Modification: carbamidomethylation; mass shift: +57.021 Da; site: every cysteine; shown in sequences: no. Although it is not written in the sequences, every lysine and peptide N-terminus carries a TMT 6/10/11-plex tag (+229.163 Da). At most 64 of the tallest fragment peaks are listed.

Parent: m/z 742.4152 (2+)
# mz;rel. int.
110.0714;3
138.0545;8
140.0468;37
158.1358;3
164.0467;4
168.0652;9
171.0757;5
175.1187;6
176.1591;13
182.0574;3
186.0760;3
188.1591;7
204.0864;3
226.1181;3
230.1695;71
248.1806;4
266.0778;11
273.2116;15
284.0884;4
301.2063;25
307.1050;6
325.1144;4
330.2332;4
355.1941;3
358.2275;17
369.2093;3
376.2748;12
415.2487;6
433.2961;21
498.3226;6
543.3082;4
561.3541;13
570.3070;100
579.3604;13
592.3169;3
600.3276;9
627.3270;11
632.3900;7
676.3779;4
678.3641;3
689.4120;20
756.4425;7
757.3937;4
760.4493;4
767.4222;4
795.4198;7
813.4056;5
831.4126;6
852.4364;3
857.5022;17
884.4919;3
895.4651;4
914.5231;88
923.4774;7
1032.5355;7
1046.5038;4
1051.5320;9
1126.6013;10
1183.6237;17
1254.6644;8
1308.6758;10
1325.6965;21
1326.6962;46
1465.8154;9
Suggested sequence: AGPDGPAGAQGK - 99%
Mass error: -2.6 ppm
Backbone bonds with an ion: 10 of 11
Protein's organism: Nematostella vectensis
Labelled peaks: 226.1181 -> internal-GPA | 230.1695 -> intact tag | 273.2116 -> a1 | 301.2063 -> b1 | 330.2332 -> a2 | 358.2275 -> b2 | 376.2748 -> y1 | 433.2961 -> y2 | 561.3541 -> y3 | 570.3070 -> b4 | 592.3169 -> y11^2 | 627.3270 -> b5 | 632.3900 -> y4 | 689.4120 -> y5 | 760.4493 -> y6 | 767.4222 -> a7 | 795.4198 -> b7 | 852.4364 -> b8 | 857.5022 -> y7 | 914.5231 -> y8 | 923.4774 -> b9 | 1051.5320 -> b10 | 1126.6013 -> y10 | 1183.6237 -> y11

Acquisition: The sample was prepared from Nematostella vectensis. Sample conditions: material: decellularized mesoglea (extracellular matrix). Digestion of the proteins employed trypsin. Measured on Q Exactive.